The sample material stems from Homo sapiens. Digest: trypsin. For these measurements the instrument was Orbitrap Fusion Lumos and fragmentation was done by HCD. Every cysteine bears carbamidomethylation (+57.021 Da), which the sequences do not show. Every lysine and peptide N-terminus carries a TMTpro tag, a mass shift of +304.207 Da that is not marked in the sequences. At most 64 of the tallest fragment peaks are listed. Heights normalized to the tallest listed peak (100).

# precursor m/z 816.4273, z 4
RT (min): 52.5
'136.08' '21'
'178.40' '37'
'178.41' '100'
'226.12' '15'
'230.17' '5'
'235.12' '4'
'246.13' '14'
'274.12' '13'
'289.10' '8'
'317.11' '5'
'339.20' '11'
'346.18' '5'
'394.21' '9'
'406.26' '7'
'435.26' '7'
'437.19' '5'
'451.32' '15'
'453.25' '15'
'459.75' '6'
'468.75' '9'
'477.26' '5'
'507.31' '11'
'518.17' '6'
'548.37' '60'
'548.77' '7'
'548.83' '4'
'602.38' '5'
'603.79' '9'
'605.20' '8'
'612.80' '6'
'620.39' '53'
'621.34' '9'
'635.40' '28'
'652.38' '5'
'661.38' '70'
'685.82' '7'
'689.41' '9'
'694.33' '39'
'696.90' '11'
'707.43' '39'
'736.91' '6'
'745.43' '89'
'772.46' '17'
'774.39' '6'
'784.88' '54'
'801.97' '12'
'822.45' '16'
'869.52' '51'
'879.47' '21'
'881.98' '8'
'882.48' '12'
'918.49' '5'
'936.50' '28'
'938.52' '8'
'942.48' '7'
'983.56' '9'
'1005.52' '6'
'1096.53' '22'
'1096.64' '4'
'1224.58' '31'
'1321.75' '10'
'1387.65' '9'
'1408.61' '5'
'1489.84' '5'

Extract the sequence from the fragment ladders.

Converting the precursor at m/z 816.4273 (4+) to neutral mass gives 3261.680 Da.

y series, C-terminal residue first, counted from water plus a proton (19.018):
y1 451.32: +432.30 = K(+304.21)
y2 548.37: +97.05 = P
y3 635.40: +87.03 = S
y4 772.46: +137.06 = H
y5 869.52: +97.06 = P
y6 983.56: +114.04 = N
y7 1096.64: +113.08 = L/I
y9 1321.75: +225.11 = a gap, perhaps P + Q
y11 1489.84: +168.09 = a gap, perhaps A + P
Gap from the last y ion to MH+: 1772.85 = a gap, not read here

From the N-terminus, the b series, with one proton (1.007) as its origin:
b1 406.26: +405.25 = T with the terminal +304.21
b2 507.31: +101.05 = T
b3 620.39: +113.08 = L/I
b4 707.43: +87.04 = S
b5 822.45: +115.02 = possibly D
b6 879.47: +57.02 = G
b7 936.50: +57.03 = G
b8 1096.53: +160.03 = C(+57.02)
b9 1224.58: +128.05 = Q
b10 1387.65: +163.07 = Y

Across the two ladders, b 1387.65 to the complement of y 1489.84: 386.20 = a gap, not read here

These singly charged ions give only part of the sequence: TTLS[gap 115.02]GGCQY[gap 386.20][gap 168.09][gap 225.11]LNPHSPK. Any L could be I.

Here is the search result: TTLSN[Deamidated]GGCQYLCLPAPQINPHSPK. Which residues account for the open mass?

N[Deamidated] weighs 115.027, for the gap of 115.02.
LC[Carbamidomethyl]L weighs 386.199, for the gap of 386.20.
PA weighs 168.090, for the gap of 168.09.
PQ weighs 225.111, for the gap of 225.11.
Calculated mass 3261.677 Da; observed 3261.680 Da.

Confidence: 0.99
Matched peaks: 136.08 Y immonium | 226.12 internal PQ | 235.12 internal PH | 246.13 internal LC-CO | 274.12 internal LC | 289.10 internal CQ | 317.11 internal SN[Deamidated]GG | 339.20 internal PQI | 394.21 internal PAPQ | 406.26 b1 | 435.26 y5++ | 437.19 internal YLC | 451.32 y1 | 453.25 internal PQIN | 507.31 b2 | 548.37 y2 | 548.83 y7++ | 602.38 b3-H2O | 620.39 b3 | 621.34 internal PAPQIN | 635.40 y3 | 652.38 y9-H2O++ | 661.38 y9++ | 689.41 b4-H2O | 696.90 y10++ | 707.43 b4 | 736.91 y11-NH3++ | 745.43 y11++ | 772.46 y4 | 801.97 y12++ | 822.45 b5 | 869.52 y5 | 879.47 b6 | 881.98 y13++ | 882.48 y13++ iso1 | 918.49 b7-H2O | 936.50 b7 | 938.52 y14++ | 983.56 y6 | 1096.53 b8 | 1096.64 y7 | 1224.58 b9 | 1321.75 y9 | 1387.65 b10 | 1489.84 y11